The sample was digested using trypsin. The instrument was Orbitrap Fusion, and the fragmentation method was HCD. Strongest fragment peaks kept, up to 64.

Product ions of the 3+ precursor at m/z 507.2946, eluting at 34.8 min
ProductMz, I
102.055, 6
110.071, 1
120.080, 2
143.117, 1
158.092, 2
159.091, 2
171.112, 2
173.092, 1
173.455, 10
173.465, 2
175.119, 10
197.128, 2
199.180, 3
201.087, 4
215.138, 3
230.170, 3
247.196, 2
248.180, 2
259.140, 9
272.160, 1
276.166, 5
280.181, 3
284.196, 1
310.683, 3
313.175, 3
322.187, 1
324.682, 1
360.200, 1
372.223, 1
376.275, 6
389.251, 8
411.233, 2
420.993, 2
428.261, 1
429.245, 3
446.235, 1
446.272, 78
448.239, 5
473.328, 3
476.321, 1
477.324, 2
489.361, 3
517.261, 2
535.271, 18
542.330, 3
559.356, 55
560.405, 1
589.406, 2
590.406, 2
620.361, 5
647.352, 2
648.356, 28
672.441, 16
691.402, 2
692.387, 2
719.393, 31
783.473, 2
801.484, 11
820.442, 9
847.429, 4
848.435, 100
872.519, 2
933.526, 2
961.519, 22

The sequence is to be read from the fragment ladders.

The precursor has m/z 507.2946 and charge 3+, which gives a neutral mass of 1518.862 Da.

y ladder, read from the C-terminal end, beginning with water plus a proton (19.018):
y1 175.119: +156.101 = R
y2 276.166: +101.047 = T
y3 389.251: +113.085 = L/I
y4 446.272: +57.021 = G
y5 559.356: +113.084 = L/I
y6 672.441: +113.085 = L/I
y7 801.484: +129.043 = E
y8 872.519: +71.035 = A
MH+ - last y ion: 647.35 = an unread stretch

b ladder from the N-terminus, baseline proton = 1.007:
b? 448.239: +447.232 = maybe A + M(+15.99), or M + S, after taking off the terminal +229.16; order not shown
b? 535.271: +87.032 = S
b? 648.356: +113.085 = L/I
b? 719.393: +71.037 = A
b? 848.435: +129.042 = E
b? 961.519: +113.084 = L/I

The steps fix <447.232>SLAELLGLTR, where a mass stands for residues that they leave open. L stands for leucine or isoleucine, which have the same mass.

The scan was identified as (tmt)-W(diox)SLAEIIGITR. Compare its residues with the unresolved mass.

(tmt)-W(diox) weighs 447.232, for the gap of 447.232.
The peptide's calculated mass is 1518.861 Da.

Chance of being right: 90%
Peaks accounted for: b(5) at 848.435, y(4) at 446.272, y(5) at 559.356, b(4) at 719.393, b(3) at 648.356, b(6) at 961.519, b(2) at 535.271, y(6) at 672.441, y(7) at 801.484, y(1) at 175.119, a(5) at 820.442, y(2)-NH3 at 259.140, y(3) at 389.251, imm E at 102.055, a(3) at 620.361, y(2) at 276.166, b(1) at 448.239, internal-AE at 201.087, y(5)²⁺ at 280.181, y(5)-NH3 at 542.330, tag ion at 230.170, y(4)-NH3 at 429.245, internal-IT at 215.138, y(8) at 872.519, internal-IT-H2O at 197.128, y(7)-H2O at 783.473, a(6) at 933.526, a(4) at 691.402, internal-IG at 171.112, b(2)-H2O at 517.261, imm W at 159.091, y(1)-NH3 at 158.092, internal-IIG at 284.196, internal-IG-CO at 143.117, y(3)-NH3 at 372.223, y(4)-H2O at 428.261, internal-AE-CO at 173.092, internal-SLA at 272.160